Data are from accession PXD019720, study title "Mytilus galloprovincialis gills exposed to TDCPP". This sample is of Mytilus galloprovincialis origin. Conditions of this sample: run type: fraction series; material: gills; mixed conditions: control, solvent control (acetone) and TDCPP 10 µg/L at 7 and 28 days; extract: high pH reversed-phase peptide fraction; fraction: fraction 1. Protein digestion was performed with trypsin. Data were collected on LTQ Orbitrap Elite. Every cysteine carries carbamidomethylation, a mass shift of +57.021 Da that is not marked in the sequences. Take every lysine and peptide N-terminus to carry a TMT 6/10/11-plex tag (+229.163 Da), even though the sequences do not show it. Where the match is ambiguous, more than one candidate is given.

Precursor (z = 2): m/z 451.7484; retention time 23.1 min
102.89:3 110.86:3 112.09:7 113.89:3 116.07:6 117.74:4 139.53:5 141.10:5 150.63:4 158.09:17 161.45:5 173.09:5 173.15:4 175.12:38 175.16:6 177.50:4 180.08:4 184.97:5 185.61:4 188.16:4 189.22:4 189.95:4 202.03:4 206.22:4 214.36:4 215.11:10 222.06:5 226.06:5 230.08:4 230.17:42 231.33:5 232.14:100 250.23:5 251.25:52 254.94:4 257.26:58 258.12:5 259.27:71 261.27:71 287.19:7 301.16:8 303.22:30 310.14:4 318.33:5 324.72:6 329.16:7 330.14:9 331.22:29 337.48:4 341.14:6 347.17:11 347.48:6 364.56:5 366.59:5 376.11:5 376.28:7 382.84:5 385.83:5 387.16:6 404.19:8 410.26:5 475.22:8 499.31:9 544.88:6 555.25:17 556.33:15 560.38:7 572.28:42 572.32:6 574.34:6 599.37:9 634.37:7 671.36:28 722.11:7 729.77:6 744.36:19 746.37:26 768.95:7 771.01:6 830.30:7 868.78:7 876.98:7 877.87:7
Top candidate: TPAGN[Deamidated]GR
Estimated confidence: 99%
Mods: deamidation on N5
Elemental formula: C34[13C]4H64N11[15N]O13
Calculated monoisotopic mass: 901.4820 Da
Precursor error: +0.2 ppm
Intensity explained: 44%
Bonds covered: 6 of 6
Protein: Golgi apparatus protein 1 (MGAL_10B091160, A0A8B6HJY5)
Protein positions: 319-325
Taxon: Mytilus galloprovincialis
Observed mass: 901.482 Da
Residues the ladder does not order: none
Peak identities: 112.09 = immonium R-17, 158.09 = y1-17, 175.12 = y1, 215.11 = y2-17, 230.08 = internal GN[Deamidated]G, 230.17 = tag ion, 232.14 = y2, 303.22 = a1, 329.16 = y3-18, 330.14 = y3-17, 331.22 = b1, 341.14 = internal PAGN[Deamidated], 347.17 = y3, 387.16 = y4-17, 404.19 = y4, 410.26 = b2-18, 475.22 = y5, 499.31 = b3, 555.25 = y6-17, 556.33 = b4, 572.28 = y6, 671.36 = b5